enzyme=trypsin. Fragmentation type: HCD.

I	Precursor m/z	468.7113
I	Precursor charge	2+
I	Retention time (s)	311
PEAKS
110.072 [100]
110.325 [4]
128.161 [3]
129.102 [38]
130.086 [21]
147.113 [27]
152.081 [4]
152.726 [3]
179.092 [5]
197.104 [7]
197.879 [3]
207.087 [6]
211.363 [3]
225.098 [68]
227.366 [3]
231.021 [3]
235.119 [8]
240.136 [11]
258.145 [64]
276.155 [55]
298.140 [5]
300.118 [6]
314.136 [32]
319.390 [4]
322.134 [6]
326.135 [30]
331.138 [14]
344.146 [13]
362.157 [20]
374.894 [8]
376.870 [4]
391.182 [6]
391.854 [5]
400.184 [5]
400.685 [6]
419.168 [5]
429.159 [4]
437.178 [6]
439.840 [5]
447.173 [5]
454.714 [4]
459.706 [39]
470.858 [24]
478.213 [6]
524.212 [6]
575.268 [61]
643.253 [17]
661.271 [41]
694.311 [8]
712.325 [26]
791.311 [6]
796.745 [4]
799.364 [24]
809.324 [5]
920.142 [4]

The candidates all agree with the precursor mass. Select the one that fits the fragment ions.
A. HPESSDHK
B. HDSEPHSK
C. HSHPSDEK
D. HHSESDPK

C, HSHPSDEK. The counts of b and y ions that match are 4 for A, 3 for B, 12 for C and 5 for D.

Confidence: 0.99
Marked peaks: y1 +K (147.113); y2 +E (276.155); y3 +D (391.182); y4 +S (478.213); y5 +P (575.268); y6 +H (712.325); y7 +S (799.364); y7^2 (400.184); b2 +HS (225.098); b3 +H (362.157); b6 +PSD (661.271); b6^2 (331.138); y1-H2O (129.102); y1-NH3 (130.086); y2-H2O (258.145); y6-H2O (694.311); b2-H2O (207.087); b3-H2O (344.146); b6-H2O (643.253); b6-H2O^2 (322.134); a2 (197.104); prec-H2O^2 (459.706); internal HP (235.119); internal PSD (300.118); internal PSDE (429.159); internal HPSD (437.178); H immonium (110.072)